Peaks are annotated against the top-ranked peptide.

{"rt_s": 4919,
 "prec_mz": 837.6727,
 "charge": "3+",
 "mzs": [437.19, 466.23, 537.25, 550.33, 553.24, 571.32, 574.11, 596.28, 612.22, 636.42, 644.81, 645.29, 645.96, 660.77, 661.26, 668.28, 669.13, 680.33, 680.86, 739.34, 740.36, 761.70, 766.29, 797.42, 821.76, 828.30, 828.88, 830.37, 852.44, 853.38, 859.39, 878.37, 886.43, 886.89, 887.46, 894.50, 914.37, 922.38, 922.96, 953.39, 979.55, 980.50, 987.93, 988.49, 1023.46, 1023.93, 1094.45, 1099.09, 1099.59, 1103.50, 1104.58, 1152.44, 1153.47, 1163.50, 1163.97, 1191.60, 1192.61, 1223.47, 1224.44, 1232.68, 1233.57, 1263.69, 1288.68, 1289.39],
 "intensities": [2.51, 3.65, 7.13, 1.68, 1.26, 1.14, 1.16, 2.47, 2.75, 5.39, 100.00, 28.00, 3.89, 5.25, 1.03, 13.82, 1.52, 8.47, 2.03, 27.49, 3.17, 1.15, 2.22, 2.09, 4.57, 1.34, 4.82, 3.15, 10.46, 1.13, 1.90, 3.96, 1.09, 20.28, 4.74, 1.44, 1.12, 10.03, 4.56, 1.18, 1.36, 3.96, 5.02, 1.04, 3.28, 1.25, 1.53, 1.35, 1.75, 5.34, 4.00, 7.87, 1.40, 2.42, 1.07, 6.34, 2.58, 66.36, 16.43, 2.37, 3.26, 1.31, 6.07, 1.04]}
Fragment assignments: 644.81 [y11 2+]; 1223.47 [b10]; 739.34 [y6]; 886.89 [b15 2+]; 1224.44 [b10 isotope]; 668.28 [y5]; 852.44 [y7]; 922.38 [b16 2+]; 680.33 [y12 2+]; 1152.44 [b9]; 537.25 [y4]; 1191.60 [y10]; 1288.68 [y11]; 1103.50 [b19 2+]; 660.77 [b11 2+]; 987.93 [b17 2+]; 980.50 [y8]; 466.23 [y3]; 1023.46 [b18 2+]; 740.36 [y6 isotope]; 612.22 [b10 2+]; 1192.61 [y10 isotope]; 596.28 [y10 2+]; 1163.50 [y19 2+]; 766.29 [b13 2+]; 669.13 [y5 isotope]; 1153.47 [b9 isotope]; 853.38 [y7 isotope]
Best hit: GQEMC(+57.02)DHYMAPPNQLAMAC(+57.02)MR - high, 99%
Mods: carbamidomethylation on C5 and carbamidomethylation on C19 | Theoretical neutral mass: 2510.0092 Da | Share of listed intensity explained: 77% | Bonds covered: 11 of 20 | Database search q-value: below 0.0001 | From protein: GS catalytic domain-containing protein (AB1Y20_014018, A0AB34II45) | Protein positions: 255-275 | Taxon: Prymnesium parvum | Observed mass: 2509.996 Da | Order taken from the database: G1-Q2, E3-M9, P12-N13, M20-R21

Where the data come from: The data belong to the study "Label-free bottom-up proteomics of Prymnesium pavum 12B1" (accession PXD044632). The sample was taken from Prymnesium parvum. Sample details: strain: 12B1; material: lyophilized cell pellet; extract: tryptic peptides (urea/SDS lysate). The proteins underwent trypsin digestion. For these measurements the instrument was Orbitrap Fusion and fragmentation was done by CID. Fragment masses are of low resolution, good to about 0.5 m/z.